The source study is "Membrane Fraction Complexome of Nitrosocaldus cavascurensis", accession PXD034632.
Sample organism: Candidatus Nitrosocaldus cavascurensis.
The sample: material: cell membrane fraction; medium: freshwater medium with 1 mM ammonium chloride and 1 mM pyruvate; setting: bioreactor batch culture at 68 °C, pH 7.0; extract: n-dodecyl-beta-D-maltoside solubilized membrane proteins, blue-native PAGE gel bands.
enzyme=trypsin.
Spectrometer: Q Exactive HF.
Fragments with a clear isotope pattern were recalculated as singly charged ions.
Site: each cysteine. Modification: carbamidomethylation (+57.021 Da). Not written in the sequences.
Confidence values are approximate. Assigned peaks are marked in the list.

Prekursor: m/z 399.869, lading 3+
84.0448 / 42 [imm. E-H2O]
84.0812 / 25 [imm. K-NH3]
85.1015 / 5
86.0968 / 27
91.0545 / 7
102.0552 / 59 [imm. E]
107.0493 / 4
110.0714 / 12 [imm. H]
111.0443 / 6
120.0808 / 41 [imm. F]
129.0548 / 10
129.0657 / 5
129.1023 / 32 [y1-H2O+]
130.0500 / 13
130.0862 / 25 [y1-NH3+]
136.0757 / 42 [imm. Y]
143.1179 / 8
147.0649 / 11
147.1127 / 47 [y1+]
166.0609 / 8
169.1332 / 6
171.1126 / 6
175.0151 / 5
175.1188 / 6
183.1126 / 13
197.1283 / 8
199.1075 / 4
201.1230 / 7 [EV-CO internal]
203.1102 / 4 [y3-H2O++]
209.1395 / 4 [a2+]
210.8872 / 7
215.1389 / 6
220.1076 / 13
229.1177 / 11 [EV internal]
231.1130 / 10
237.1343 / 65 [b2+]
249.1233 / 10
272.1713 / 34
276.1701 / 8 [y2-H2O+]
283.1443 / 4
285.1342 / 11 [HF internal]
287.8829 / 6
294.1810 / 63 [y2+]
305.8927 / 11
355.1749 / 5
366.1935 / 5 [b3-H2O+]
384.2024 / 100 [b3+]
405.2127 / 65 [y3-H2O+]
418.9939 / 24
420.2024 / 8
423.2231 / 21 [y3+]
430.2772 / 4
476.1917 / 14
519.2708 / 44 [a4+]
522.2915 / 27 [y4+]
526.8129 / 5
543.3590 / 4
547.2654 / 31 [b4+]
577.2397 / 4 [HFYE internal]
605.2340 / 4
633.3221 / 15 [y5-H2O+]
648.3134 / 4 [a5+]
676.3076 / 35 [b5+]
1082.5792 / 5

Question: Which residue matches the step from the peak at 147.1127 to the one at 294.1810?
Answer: The residue matching the gap of 147.0683 is phenylalanine (F), residue mass 147.0684.

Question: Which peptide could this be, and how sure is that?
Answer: VHFYEVEFK
Probability correct: 99%
Runners-up: none in contention

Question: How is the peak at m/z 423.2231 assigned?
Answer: The peak at m/z 423.2231 comes from y3+, that is, the last 3 residues (EFK), charge 1+.

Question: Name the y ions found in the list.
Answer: y1, y2, y3 and y4.

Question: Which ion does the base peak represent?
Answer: The ion b3+ accounts for m/z 384.2024: the first 3 residues (VHF), charge 1+.